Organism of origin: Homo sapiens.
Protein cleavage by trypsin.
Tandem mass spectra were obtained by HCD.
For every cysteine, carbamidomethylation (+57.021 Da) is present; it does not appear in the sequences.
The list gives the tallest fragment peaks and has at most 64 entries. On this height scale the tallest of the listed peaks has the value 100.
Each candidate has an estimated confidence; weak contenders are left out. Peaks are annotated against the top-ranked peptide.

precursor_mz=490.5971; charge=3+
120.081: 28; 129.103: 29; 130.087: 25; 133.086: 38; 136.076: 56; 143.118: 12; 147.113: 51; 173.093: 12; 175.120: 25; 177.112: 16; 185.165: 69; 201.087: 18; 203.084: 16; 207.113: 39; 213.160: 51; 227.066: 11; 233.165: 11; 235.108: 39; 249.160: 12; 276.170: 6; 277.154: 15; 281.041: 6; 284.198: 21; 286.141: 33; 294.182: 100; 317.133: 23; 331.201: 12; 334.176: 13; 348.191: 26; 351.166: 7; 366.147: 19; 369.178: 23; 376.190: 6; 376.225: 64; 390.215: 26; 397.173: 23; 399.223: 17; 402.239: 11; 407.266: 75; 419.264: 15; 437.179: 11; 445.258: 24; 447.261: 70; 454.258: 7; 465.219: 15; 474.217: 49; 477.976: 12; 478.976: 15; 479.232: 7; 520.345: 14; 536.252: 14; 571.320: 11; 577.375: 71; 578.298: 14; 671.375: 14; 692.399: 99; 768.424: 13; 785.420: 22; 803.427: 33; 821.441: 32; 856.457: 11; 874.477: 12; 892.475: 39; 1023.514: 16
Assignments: 120.08 -> imm(F); 129.10 -> y1-H2O; 130.09 -> y1-NH3; 136.08 -> imm(Y); 147.11 -> y1; 173.09 -> internal AE-CO; 185.17 -> a2; 201.09 -> internal AE; 203.08 -> internal AM; 207.11 -> internal YA-CO; 213.16 -> b2; 235.11 -> internal YA; 276.17 -> y2-H2O; 277.15 -> y2-NH3; 284.20 -> internal GLL; 286.14 -> internal DGL; 294.18 -> y2; 348.19 -> internal IYA; 366.15 -> internal YAM; 376.23 -> b3; 399.22 -> internal DGLL; 407.27 -> y3; 419.26 -> a4; 447.26 -> b4; 479.23 -> internal IYAM; 520.35 -> y4; 577.38 -> y5; 578.30 -> b5; 692.40 -> y6; 803.43 -> y7-H2O; 821.44 -> y7; 874.48 -> y8-H2O; 892.48 -> y8; 1023.51 -> y9
Match: VIYAMAEDGLLFK
Probability correct: 99%
Modifications: none
Molecular formula: C69H108N14O19S
Precursor error: +4.0 ppm
Order not shown by the fragments: V1-I2